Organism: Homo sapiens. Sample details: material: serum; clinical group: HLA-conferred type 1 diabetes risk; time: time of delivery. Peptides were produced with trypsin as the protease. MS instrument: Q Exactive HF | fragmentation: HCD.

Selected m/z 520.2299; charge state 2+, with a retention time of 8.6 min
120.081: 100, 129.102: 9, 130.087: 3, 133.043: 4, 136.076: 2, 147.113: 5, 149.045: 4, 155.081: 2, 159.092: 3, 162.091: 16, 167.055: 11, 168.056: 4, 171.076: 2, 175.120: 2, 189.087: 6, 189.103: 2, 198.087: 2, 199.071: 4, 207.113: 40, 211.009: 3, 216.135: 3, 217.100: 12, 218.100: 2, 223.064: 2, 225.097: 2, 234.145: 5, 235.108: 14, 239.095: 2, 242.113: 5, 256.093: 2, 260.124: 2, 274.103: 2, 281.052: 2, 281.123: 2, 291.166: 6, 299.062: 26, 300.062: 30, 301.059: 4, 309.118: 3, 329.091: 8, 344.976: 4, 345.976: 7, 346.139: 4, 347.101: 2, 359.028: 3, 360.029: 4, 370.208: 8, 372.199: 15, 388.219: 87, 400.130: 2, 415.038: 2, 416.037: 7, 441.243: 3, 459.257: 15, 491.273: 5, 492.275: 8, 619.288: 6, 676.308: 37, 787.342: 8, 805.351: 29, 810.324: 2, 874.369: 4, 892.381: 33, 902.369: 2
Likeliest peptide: FSEGC(cam)APGSK
Estimated confidence: confident
Calculated monoisotopic mass: 1038.4440 Da
Cleavages seen: 9 of 9
Species: Homo sapiens
Observed mass: 1038.445 Da
Termini: one end was not made by the enzyme
Explained peaks:
147.113 → y1
234.145 → y2
291.166 → y3
388.219 → y4
459.257 → y5
619.288 → y6
676.308 → y7
805.351 → y8
892.381 → y9
235.108 → b2
129.102 → y1-H2O
130.087 → y1-NH3
216.135 → y2-H2O
370.208 → y4-H2O
441.243 → y5-H2O
787.342 → y8-H2O
874.369 → y9-H2O
217.100 → b2-H2O
346.139 → b3-H2O
207.113 → a2
155.081 → int(PG)
242.113 → int(PGS)
256.093 → int(SEG-H2O)
274.103 → int(SEG)
329.091 → int(EGC(cam)-H2O)
347.101 → int(EGC(cam))
120.081 → imm. F
133.043 → imm. C(cam)